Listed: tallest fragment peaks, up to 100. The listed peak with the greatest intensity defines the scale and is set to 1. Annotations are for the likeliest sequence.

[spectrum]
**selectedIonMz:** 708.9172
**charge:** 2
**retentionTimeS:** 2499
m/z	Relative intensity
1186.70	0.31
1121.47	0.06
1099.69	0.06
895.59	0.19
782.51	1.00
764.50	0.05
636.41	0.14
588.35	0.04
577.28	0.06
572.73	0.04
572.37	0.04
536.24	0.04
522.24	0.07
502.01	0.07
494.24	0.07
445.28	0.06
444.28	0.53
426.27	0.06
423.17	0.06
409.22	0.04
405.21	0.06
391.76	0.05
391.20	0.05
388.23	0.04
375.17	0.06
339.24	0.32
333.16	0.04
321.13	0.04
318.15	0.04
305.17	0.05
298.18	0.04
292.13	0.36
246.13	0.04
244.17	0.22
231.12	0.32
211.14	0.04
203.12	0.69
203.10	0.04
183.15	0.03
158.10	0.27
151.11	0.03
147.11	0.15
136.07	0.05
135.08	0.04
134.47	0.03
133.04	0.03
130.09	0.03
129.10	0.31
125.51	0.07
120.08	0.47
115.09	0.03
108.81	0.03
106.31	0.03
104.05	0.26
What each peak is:
* 147.11 = y1
* 444.28 = y4
* 572.37 = y5
* 782.51 = y7
* 391.76 = y7²⁺
* 1099.69 = y10
* 231.12 = b2
* 318.15 = b3
* 375.17 = b4
* 522.24 = b5
* 129.10 = y1-H2O
* 130.09 = y1-NH3
* 426.27 = y4-H2O
* 764.50 = y7-H2O
* 203.12 = a2
* 494.24 = a5
* 211.14 = IP internal
* 292.13 = SGF internal
* 339.24 = PLK internal
* 391.20 = VSGF internal
* 405.21 = SGFI internal
* 636.41 = PLKPTV internal
* 104.05 = Imm-M
* 120.08 = Imm-F
Top candidate: MVSGFIPLKPTVK
Reliability: 99%
PTMs: none | Elemental formula: C67H113N15O16S | Mass error: -0.8 ppm | Matched intensity: 71% | Bond coverage: 8 of 12 | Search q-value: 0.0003 | Measured neutral mass: 1415.820 Da

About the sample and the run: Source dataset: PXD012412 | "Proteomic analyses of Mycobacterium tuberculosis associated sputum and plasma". Species listed for the study: Mycobacterium tuberculosis and Homo sapiens. The sample: material: blood plasma; extract: FASP tryptic digest. Digestion protease: trypsin. Instrument and fragmentation method: Q Exactive, HCD.